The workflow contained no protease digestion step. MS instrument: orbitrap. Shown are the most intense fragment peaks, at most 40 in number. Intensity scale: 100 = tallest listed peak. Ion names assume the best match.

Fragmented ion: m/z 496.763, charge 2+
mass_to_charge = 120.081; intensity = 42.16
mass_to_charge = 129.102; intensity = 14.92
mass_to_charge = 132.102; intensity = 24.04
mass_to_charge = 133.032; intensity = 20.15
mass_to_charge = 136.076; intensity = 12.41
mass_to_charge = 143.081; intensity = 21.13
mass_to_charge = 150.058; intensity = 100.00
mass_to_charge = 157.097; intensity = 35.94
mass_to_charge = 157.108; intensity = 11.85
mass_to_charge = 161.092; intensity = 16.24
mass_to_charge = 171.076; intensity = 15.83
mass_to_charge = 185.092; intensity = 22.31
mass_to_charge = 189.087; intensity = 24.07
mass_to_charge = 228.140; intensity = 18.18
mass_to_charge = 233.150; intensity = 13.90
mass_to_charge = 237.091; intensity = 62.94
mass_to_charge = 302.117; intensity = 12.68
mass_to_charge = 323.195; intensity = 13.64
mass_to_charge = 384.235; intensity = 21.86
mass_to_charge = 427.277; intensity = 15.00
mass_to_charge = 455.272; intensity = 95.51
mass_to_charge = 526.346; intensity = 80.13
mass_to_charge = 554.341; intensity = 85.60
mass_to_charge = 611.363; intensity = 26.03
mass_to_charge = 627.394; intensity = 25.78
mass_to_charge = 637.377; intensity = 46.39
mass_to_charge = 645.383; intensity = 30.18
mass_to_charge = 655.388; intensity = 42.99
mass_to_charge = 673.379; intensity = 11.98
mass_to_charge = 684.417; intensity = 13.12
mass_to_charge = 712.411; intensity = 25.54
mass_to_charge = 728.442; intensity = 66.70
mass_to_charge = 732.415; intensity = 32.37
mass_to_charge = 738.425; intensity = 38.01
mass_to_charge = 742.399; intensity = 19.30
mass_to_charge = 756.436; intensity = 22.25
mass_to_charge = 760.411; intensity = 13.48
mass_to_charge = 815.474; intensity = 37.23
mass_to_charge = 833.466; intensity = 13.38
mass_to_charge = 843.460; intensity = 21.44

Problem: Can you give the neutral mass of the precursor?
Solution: 991.511 Da. Working: subtract the proton mass 1.00728 from the m/z, then multiply by 2.

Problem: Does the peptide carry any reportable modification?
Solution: No modification to report.

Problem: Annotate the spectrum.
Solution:
y1 +M	150.058
y2 +S	237.091
b3 +RNI	384.235
b4 +A	455.272
b4(2+)	228.140
b5 +V	554.341
b6 +T	655.388
b7 +T	756.436
b8 +S	843.460
b6-H2O	637.377
b7-H2O	738.425
a4	427.277
a5	526.346
a6	627.394
a7	728.442
a8	815.474
int(TS-CO)	161.092
int(TS-H2O)	171.076
int(TS)	189.087

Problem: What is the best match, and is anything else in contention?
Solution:
1. RNIAVTTSM 99%

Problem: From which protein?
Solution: Integrin alpha-L (ITGAL, P20701), residues 697 to 705.